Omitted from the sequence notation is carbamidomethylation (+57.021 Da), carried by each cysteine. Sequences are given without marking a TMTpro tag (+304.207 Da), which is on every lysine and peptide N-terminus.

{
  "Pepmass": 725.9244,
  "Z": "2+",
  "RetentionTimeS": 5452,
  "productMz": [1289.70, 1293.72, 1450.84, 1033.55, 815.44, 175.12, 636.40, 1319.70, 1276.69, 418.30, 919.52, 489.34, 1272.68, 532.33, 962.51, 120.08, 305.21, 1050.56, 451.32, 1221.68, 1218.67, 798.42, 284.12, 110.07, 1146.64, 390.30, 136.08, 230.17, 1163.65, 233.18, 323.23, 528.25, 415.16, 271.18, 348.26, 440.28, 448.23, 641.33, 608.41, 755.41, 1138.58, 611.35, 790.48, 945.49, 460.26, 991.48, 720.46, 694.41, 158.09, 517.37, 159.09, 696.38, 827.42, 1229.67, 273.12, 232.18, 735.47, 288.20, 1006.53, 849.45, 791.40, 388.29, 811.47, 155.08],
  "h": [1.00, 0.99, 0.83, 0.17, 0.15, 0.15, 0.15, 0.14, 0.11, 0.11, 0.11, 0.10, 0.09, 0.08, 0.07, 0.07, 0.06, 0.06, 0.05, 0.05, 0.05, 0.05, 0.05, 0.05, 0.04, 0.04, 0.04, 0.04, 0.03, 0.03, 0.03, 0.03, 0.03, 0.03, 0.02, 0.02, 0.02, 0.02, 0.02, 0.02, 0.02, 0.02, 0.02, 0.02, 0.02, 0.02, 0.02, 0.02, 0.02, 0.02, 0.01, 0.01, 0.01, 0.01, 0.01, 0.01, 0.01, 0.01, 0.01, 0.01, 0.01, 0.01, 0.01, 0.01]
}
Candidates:
1. LAFPGEMLLR	99%
Formula: C61[13C]7H112N14[15N]2O16S | Theoretical neutral mass: 1449.8338 Da | Error: +0.3 ppm | Intensity explained: 44% | Protein: Amino acid transporter (Slc1a4, A6JQ21) | Position in protein: 72-81 | Termini: one end was not made by the enzyme | Order taken from the database: P4-G5
Assignments: 175.12 is y1 | 288.20 is y2 | 532.33 is y4 | 815.44 is y7 | 962.51 is y8 | 1033.55 is y9 | 418.30 is b1 | 489.34 is b2 | 636.40 is b3 | 790.48 is b5 | 919.52 is b6 | 1050.56 is b7 | 1163.65 is b8 | 158.09 is y1-NH3 | 271.18 is y2-NH3 | 798.42 is y7-NH3 | 945.49 is y8-NH3 | 390.30 is a1 | 608.41 is a3 | 1450.84 is precursor | 284.12 is int PGE | 415.16 is int PGEM | 528.25 is int PGEML | 641.33 is int PGEMLL | 120.08 is imm(F) | 305.21 is tag ion

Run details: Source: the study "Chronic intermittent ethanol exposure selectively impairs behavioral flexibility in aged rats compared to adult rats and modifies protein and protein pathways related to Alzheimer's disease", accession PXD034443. Sample: Rattus norvegicus. Recorded for this sample: material: hippocampus; time: aged (70 weeks old at start); tmt mix: ethanol gavage and water gavage rats; fraction: 5. Proteolytic enzyme: trypsin. Spectra from Q Exactive HF.